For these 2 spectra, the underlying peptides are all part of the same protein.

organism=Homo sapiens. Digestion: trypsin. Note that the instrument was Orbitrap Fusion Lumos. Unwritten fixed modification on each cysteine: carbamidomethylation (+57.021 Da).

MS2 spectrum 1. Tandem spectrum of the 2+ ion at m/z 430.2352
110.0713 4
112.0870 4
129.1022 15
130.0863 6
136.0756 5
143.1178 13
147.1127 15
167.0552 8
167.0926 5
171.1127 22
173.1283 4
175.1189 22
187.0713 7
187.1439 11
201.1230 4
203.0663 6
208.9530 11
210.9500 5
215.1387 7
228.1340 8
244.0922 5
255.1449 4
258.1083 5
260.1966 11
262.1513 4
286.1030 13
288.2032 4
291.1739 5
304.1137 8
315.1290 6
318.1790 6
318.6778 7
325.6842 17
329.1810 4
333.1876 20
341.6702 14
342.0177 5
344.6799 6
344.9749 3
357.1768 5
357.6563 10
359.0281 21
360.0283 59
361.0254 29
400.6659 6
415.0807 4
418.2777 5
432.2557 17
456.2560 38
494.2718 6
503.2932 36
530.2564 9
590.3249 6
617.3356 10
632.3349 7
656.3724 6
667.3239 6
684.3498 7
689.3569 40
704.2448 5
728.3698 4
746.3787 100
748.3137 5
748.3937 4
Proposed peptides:
1) LGGQ[Deamidated]AVGTR | 99%
Ions assigned: 112.0870 -> Imm-R-NH3; 143.1178 -> a2; 171.1127 -> b2; 175.1189 -> y1; 228.1340 -> b3; 244.0922 -> int. GGQ[Deamidated]; 258.1083 -> int. GQ[Deamidated]A; 315.1290 -> int. GGQ[Deamidated]A; 329.1810 -> a4; 333.1876 -> y3; 357.1768 -> b4; 432.2557 -> y4; 503.2932 -> y5; 632.3349 -> y6; 689.3569 -> y7; 728.3698 -> y8-H2O; 746.3787 -> y8

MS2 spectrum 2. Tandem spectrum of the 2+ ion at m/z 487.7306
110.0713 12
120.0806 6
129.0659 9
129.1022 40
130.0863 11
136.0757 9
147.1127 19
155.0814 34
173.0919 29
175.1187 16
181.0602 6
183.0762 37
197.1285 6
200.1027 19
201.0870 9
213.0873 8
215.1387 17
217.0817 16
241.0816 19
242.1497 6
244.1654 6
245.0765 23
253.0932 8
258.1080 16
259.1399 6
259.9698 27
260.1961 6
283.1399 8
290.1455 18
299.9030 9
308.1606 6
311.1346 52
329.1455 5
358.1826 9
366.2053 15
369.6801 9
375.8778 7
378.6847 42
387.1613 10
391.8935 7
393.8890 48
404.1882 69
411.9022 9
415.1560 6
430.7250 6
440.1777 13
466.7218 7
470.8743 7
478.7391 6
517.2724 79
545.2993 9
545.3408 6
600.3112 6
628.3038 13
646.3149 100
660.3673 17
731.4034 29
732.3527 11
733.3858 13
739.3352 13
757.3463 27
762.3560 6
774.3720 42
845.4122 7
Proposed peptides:
1) EAQELNS[Formyl]R | 90%
Ions assigned: 173.0919 -> a2; 175.1187 -> y1; 183.0762 -> b2-H2O; 200.1027 -> int. AQ; 201.0870 -> b2; 258.1080 -> int. QE; 259.1399 -> y4++; 290.1455 -> y2; 311.1346 -> b3-H2O; 329.1455 -> b3; 378.6847 -> y6-H2O++; 387.1613 -> y3-NH3; 404.1882 -> y3; 440.1777 -> b4-H2O; 517.2724 -> y4; 628.3038 -> y5-H2O; 646.3149 -> y5; 757.3463 -> y6-NH3; 774.3720 -> y6; 845.4122 -> y7

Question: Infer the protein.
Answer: Laminin subunit alpha-5 (LAMA5, O15230).